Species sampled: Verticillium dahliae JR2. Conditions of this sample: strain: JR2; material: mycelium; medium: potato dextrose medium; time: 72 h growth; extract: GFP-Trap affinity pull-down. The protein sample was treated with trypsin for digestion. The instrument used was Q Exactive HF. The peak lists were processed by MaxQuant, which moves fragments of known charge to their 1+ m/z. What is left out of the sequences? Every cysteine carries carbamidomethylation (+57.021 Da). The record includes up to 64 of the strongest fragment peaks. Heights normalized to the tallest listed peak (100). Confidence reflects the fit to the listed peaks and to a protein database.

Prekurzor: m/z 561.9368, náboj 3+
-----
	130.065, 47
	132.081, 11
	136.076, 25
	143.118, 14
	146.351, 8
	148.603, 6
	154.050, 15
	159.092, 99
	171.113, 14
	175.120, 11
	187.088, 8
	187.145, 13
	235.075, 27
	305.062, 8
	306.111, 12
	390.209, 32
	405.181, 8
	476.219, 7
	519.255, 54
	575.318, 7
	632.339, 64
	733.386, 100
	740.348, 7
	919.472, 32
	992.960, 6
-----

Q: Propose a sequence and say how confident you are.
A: SM[Oxidation]AVASTTWTIENTR
Match confidence: firm

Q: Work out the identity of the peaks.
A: 143.12 [int(AV-CO)], 159.09 [Imm-W], 171.11 [int(AV)], 175.12 [y1+], 235.08 [b2+], 306.11 [b3+], 390.21 [y3+], 405.18 [b4+], 476.22 [b5+], 519.26 [y4+], 632.34 [y5+], 733.39 [y6+], 919.47 [y7+]